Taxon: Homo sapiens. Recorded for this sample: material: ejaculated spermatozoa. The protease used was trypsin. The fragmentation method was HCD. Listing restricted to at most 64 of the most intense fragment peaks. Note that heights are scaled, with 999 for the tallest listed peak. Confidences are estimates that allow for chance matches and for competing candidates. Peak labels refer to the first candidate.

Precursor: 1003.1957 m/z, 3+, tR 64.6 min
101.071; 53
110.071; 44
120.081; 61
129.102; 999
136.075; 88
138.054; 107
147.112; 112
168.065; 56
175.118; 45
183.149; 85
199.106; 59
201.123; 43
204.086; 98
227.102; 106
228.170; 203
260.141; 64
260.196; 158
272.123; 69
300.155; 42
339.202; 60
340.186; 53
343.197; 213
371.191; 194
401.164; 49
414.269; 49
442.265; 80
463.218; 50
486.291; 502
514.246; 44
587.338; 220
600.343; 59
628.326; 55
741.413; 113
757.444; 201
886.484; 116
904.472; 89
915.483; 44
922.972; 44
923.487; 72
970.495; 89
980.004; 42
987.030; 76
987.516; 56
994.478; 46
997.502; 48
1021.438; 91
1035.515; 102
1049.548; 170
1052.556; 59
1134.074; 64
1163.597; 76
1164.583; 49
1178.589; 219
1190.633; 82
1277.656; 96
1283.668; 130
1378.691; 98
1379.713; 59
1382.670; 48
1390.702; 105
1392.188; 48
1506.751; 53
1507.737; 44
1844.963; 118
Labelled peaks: imm(Q) (101.071) | y1-H2O (129.102) | imm(Y) (136.075) | y1 (147.112) | int. TP (199.106) | int. TV (201.123) | int. PE (227.102) | b2 (228.170) | int. MK (260.141) | y2 (260.196) | int. DVG (272.123) | int. GEL (300.155) | int. PLQ (339.202) | int. PEL (340.186) | b3 (343.197) | int. DVGE (401.164) | a4 (414.269) | b4 (442.265) | int. GELY (463.218) | y4 (486.291) | y5 (587.338) | b6 (628.326) | b7 (741.413) | y7 (757.444) | y8 (886.484) | b8 (904.472) | b16²⁺ (915.483) | y16²⁺ (922.972) | b17²⁺ (980.004) | y17²⁺ (987.030) | b9 (1035.515) | y9 (1049.548) | y18²⁺ (1052.556) | y19²⁺ (1134.074) | b10 (1163.597) | y10 (1178.589) | y20²⁺ (1190.633) | y11 (1277.656) | y22²⁺ (1283.668) | y12 (1378.691) | y24²⁺ (1390.702) | y13 (1506.751) | y16 (1844.963)
Possible sequences:
1) VKDVGELYMKPLQQTVEYEGITPELK (0.99)
Modified residues: none; Formula: C136H219N31O43S; Calculated mass: 3006.5624 Da; Mass error: +1.0 ppm; Matched intensity: 79%; Bonds covered: 19 of 25; From protein: Spermatogenesis-associated protein 31H1 (SPATA31H1, Q68DN1); Protein's organism: Homo sapiens; Neutral mass: 3006.565 Da; Order not shown by the fragments: V1-K2, G5-E6, P11-Q13, G20-I21, P23-E24